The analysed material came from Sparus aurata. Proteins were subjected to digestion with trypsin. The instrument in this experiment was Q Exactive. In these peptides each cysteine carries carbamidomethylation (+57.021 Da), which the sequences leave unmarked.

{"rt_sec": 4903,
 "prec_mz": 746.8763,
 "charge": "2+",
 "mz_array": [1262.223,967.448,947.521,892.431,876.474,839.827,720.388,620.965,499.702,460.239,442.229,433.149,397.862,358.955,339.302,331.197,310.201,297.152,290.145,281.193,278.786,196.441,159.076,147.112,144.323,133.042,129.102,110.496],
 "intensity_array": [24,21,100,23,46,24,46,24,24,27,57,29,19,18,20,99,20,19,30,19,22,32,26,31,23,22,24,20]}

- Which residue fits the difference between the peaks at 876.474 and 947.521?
  The gap equals 71.047 and corresponds to alanine (A), which has a residue mass of 71.037.

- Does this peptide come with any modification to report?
  No, none.

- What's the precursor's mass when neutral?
  Neutral mass: 1491.738 Da; formula: (m/z − 1.00728) × 2.

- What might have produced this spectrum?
  GTNCIAGVFIEPSK 0.99

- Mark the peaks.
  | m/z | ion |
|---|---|
| 947.521 | y9 |
| 331.197 | y3 |
| 442.229 | y4-H2O |
| 720.388 | y6 |
| 876.474 | y8 |
| 147.112 | y1 |
| 433.149 | b4 |
| 460.239 | y4 |
| 159.076 | b2 |
| 129.102 | y1-H2O |
| 133.042 | immonium C(cam) |

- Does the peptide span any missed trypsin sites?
  No missed sites.

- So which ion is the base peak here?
  That peak, m/z 947.521, is y9: the last 9 residues (AGVFIEPSK), charge 1+.

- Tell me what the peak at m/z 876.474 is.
  Identity of m/z 876.474: y8 - the last 8 residues (GVFIEPSK), charge 1+.

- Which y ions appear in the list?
  y1, y3, y4, y6, y8 and y9.